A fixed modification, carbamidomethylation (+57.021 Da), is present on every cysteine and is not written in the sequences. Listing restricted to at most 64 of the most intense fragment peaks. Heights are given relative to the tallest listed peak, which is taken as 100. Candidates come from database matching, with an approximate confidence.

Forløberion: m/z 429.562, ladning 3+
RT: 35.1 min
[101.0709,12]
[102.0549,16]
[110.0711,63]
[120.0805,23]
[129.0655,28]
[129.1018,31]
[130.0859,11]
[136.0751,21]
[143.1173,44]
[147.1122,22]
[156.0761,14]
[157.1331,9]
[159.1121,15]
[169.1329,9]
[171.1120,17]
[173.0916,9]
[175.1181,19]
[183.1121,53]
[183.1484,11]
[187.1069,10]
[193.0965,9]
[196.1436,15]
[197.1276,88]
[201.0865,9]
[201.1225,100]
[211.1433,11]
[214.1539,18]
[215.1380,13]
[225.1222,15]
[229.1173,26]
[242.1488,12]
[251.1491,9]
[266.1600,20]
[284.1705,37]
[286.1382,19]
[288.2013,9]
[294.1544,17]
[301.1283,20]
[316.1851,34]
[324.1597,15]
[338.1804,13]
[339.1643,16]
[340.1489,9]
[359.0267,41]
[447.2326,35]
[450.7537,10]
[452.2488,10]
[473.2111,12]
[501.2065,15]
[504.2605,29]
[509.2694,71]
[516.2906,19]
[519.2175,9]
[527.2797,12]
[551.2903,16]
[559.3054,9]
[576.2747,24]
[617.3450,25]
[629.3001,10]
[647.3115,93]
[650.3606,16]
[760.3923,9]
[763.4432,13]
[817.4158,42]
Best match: QIDIGIAEYHK 99%
Elemental formula: C58H91N15O18
Calculated monoisotopic mass: 1285.6667 Da
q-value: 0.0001
Protein: Metalloendopeptidase (LOC116290089, A0A6P8HBG8)
Location: 117-127
Peptide ends: one end was not made by the enzyme
Order not fixed by the main ion series: Q1-I2, D3-I4
Assignments: y_5+ 647.31 | b_5-H2O+ 509.27 | immonium H 110.07 | y_7+ 817.42 | y_2+ 284.17 | y_3+ 447.23 | y_1-H2O+ 129.10 | y_4+ 576.27 | y_1+ 147.11 | immonium Y 136.08 | y_2-H2O+ 266.16 | DIG internal 286.14 | a_2+ 214.15 | b_3-H2O+ 339.16 | immonium E 102.05 | AEYH internal 501.21 | y_5++ 324.16 | b_2-NH3+ 225.12 | a_1+ 101.07 | b_2+ 242.15 | b_5+ 527.28 | y_1-NH3+ 130.09 | b_4-H2O+ 452.25 | y_5-H2O+ 629.30 | b_3-NH3+ 340.15 | y_6+ 760.39

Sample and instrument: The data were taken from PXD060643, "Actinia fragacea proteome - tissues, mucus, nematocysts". The specimen is from Actinia fragacea. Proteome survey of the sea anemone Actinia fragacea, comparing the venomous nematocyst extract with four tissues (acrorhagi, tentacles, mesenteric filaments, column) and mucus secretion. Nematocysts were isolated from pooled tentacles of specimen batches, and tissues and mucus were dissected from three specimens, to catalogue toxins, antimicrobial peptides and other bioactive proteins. Conditions of this sample: extract: SDT buffer protein extract, trypsin digest. Proteins were proteolysed with trypsin. Spectra were recorded on Q Exactive HF using HCD fragmentation.